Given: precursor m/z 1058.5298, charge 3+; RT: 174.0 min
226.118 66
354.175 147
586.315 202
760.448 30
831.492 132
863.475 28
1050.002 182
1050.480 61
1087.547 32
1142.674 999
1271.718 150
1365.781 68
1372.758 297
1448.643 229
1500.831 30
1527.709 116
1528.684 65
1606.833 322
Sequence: AKASDLPEQFSC[Carbamidomethyl]NPQQTEPTIAALQTSLK (0.90)
Elemental formula: C136H221N37O48S; Precursor mass error: -1.1 ppm; Matched intensity: 80%; Bond coverage: 9 of 28; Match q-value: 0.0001; Organism: Pseudomonas putida; Observed mass: 3172.568 Da; Stretches of unproven order: A1-L6, P7-F10, S11-N13, P14-Q15, P19-I21, A23-K29
What each peak is:
y11: 1142.674
y13: 1372.758
b13: 1448.643
b6: 586.315
y12: 1271.718
internal PQQ: 354.175
y8: 831.492
b14-H2O: 1527.709
internal PQ: 226.118
b14-NH3: 1528.684
b10: 1087.547
y7: 760.448
y14: 1500.831
y16²⁺: 863.475

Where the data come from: This one is from Pseudomonas putida KT2440. The sample: strain: PaW85 (KT2440 isogenic); material: whole cells; genotype: rluA deletion; medium: M9 glucose + casamino acids; time: mid-log phase. For digestion, trypsin was used. MS/MS acquired on LTQ Orbitrap XL.